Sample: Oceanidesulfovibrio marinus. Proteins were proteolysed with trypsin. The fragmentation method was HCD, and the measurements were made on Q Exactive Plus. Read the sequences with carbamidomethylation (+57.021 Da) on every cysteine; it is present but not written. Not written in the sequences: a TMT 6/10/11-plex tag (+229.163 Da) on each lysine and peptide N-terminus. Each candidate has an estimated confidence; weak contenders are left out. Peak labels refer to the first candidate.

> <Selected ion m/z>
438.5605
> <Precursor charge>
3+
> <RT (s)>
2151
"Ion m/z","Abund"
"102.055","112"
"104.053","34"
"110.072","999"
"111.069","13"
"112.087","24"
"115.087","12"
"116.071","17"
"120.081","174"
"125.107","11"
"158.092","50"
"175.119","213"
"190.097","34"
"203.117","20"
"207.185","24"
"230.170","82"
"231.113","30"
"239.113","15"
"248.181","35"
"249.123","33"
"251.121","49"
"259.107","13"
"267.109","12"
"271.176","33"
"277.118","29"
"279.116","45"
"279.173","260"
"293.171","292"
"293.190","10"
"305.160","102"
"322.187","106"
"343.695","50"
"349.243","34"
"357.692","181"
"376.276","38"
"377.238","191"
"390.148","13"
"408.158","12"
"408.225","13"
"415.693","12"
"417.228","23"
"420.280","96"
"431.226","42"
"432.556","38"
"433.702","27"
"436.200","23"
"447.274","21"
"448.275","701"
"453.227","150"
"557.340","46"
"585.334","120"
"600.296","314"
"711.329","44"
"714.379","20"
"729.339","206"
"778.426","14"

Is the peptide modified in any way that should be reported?
No, nothing to report.

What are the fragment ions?
175.119 y1 +R; 322.187 y2 +F; 453.227 y3 +M; 600.296 y4 +F; 729.339 y5 +E; 433.702 y6^2 +H; 377.238 b1 +F; 448.275 b2 +A; 585.334 b3 +H; 293.171 b3^2; 714.379 b4 +E; 357.692 b4^2; 431.226 b5^2 +F; 158.092 y1-17; 305.160 y2-17; 436.200 y3-17; 711.329 y5-18; 349.243 a1; 420.280 a2; 557.340 a3; 432.556 parent-18^3; 239.113 HE-28 internal; 249.123 EF-28 internal; 251.121 FM-28 internal; 259.107 EF-18 internal; 267.109 HE internal; 277.118 EF internal; 279.116 FM internal; 390.148 EFM-18 internal; 408.158 EFM internal; 102.055 E immonium; 104.053 M immonium; 110.072 H immonium; 112.087 R-17 immonium; 120.081 F immonium; 230.170 intact tag

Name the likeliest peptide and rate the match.
FAHEFMFR
Est. probability: 99%